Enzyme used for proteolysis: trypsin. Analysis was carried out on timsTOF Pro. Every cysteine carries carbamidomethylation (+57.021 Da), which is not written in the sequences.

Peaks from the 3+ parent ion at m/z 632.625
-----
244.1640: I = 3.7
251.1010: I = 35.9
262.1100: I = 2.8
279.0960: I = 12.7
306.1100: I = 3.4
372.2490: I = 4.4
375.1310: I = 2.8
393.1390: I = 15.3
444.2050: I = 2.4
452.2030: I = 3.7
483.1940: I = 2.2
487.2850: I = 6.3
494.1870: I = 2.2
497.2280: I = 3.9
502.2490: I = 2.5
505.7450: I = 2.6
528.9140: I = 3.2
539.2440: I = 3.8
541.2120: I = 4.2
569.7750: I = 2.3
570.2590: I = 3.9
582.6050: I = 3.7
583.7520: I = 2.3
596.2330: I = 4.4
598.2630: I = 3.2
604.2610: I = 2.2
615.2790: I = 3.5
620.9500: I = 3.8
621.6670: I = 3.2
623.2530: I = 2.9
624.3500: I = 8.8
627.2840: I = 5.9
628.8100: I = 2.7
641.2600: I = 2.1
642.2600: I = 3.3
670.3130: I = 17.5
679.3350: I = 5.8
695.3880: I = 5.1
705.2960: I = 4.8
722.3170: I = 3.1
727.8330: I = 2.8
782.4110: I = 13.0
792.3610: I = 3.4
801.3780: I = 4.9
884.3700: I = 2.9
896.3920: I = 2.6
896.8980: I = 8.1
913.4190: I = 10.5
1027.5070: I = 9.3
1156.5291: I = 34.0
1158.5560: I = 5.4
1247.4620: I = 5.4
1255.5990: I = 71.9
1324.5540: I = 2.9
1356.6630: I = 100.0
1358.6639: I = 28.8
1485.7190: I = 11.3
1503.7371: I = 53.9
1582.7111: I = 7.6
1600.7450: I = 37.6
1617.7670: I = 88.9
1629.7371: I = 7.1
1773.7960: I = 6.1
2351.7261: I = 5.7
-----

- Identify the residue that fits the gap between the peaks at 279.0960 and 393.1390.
  Subtraction gives 114.0430, which matches the residue mass of asparagine (N) (114.0429).

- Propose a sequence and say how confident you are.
  * DYNFTVENMSAHDKPK [99%]

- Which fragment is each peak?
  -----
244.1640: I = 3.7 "y2"
251.1010: I = 35.9 "a2"
262.1100: I = 2.8 "?"
279.0960: I = 12.7 "b2"
306.1100: I = 3.4 "?"
372.2490: I = 4.4 "?"
375.1310: I = 2.8 "b3-H2O"
393.1390: I = 15.3 "b3"
444.2050: I = 2.4 "internal TVEN"
452.2030: I = 3.7 "?"
483.1940: I = 2.2 "?"
487.2850: I = 6.3 "y4"
494.1870: I = 2.2 "?"
497.2280: I = 3.9 "?"
502.2490: I = 2.5 "?"
505.7450: I = 2.6 "y9-NH3 2+"
528.9140: I = 3.2 "?"
539.2440: I = 3.8 "?"
541.2120: I = 4.2 "?"
569.7750: I = 2.3 "y10-H2O 2+"
570.2590: I = 3.9 "y10-NH3 2+"
582.6050: I = 3.7 "?"
583.7520: I = 2.3 "?"
596.2330: I = 4.4 "?"
598.2630: I = 3.2 "?"
604.2610: I = 2.2 "?"
615.2790: I = 3.5 "?"
620.9500: I = 3.8 "?"
621.6670: I = 3.2 "?"
623.2530: I = 2.9 "b5-H2O"
624.3500: I = 8.8 "y5"
627.2840: I = 5.9 "?"
628.8100: I = 2.7 "?"
641.2600: I = 2.1 "b5"
642.2600: I = 3.3 "?"
670.3130: I = 17.5 "y12-NH3 2+"
679.3350: I = 5.8 "?"
695.3880: I = 5.1 "y6"
705.2960: I = 4.8 "b12 2+"
722.3170: I = 3.1 "b6-H2O"
727.8330: I = 2.8 "?"
782.4110: I = 13.0 "y7"
792.3610: I = 3.4 "?"
801.3780: I = 4.9 "?"
884.3700: I = 2.9 "?"
896.3920: I = 2.6 "?"
896.8980: I = 8.1 "?"
913.4190: I = 10.5 "?"
1027.5070: I = 9.3 "y9"
1156.5291: I = 34.0 "y10"
1158.5560: I = 5.4 "?"
1247.4620: I = 5.4 "?"
1255.5990: I = 71.9 "y11"
1324.5540: I = 2.9 "?"
1356.6630: I = 100.0 "y12"
1358.6639: I = 28.8 "?"
1485.7190: I = 11.3 "y13-H2O"
1503.7371: I = 53.9 "y13"
1582.7111: I = 7.6 "?"
1600.7450: I = 37.6 "y14-NH3"
1617.7670: I = 88.9 "y14"
1629.7371: I = 7.1 "?"
1773.7960: I = 6.1 "?"
2351.7261: I = 5.7 "?"
-----

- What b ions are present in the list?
  b2, b3, b5 and b12.

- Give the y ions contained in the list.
  y2, y4, y5, y6, y7, y9, y10, y11, y12, y13 and y14.

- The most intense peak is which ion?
  The peak at m/z 1356.6630 is y12: the last 12 residues (TVENMSAHDKPK), charge 1+.

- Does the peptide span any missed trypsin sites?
  The peptide contains none.